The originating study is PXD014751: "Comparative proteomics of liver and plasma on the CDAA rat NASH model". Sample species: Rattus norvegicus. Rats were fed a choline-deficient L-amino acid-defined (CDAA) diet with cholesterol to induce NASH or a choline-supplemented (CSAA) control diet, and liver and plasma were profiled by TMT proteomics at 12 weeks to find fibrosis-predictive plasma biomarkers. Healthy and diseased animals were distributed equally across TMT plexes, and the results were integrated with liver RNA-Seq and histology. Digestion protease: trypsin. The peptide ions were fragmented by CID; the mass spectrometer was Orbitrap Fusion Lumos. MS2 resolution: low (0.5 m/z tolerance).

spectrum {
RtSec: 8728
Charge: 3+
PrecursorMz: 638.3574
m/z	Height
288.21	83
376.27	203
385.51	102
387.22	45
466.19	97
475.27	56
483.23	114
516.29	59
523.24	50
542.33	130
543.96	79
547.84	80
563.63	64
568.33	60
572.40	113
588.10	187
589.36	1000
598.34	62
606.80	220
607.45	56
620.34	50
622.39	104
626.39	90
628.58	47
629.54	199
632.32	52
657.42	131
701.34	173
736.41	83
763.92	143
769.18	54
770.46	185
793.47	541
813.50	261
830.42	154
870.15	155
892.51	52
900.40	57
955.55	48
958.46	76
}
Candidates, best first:
  [TMT6plex]-VSGALLGQQEGQEVLR, 0.99
Mods: a TMT 6/10/11-plex tag on the N-terminus
Calculated monoisotopic mass: 1912.0581 Da
Precursor error: -4.0 ppm
Explained intensity: 40%
Backbone bonds with an ion: 10 of 15
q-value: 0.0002
What each peak is: 813.50: b14^2, 606.80: b10^2, 770.46: b6, 701.34: y6, 870.15: b15^2, 830.42: y7, 763.92: b13^2, 657.42: b5, 542.33: b9^2, 572.40: y10^2, 626.39: b11-H2O^2 or y5-H2O, 288.21: y2, 543.96: y9^2, 958.46: y8, 516.29: y4, 632.32: prec-H2O^3, 955.55: b8, 387.22: y3